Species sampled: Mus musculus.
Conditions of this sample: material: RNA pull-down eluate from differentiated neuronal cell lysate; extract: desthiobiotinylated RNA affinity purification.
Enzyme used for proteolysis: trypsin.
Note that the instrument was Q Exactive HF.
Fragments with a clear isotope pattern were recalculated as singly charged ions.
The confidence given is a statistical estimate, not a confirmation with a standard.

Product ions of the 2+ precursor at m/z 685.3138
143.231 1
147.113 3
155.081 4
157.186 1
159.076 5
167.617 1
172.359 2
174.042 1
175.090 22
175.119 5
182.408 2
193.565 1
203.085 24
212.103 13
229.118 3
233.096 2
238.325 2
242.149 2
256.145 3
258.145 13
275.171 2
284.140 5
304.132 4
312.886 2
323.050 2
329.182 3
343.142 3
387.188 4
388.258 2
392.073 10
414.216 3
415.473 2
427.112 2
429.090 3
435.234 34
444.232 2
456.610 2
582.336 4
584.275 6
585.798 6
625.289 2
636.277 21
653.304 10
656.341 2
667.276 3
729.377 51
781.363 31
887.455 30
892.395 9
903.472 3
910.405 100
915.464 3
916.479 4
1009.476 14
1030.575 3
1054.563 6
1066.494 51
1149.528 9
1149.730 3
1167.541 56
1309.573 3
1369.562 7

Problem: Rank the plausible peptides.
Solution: AMTGVEQW[Dioxidation]PYR
Conf.: 90%
Also possible: nothing close

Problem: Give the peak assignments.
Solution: TG internal at 159.08, a2 at 175.09, y1 at 175.12, b2 at 203.09, VE internal at 229.12, MT internal at 233.10, TGV internal at 258.15, b3 at 304.13, b4-H2O at 343.14, TGVE internal at 387.19, y3 at 435.23, y9(2+) at 584.28, y4-NH3 at 636.28, y4 at 653.30, y5 at 781.36, y6-H2O at 892.40, y6 at 910.41, y7 at 1009.48, y8 at 1066.49, y9-H2O at 1149.53, y9 at 1167.54

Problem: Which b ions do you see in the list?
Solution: b2 and b3.

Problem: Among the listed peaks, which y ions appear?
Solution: y1, y3, y4, y5, y6, y7, y8 and y9.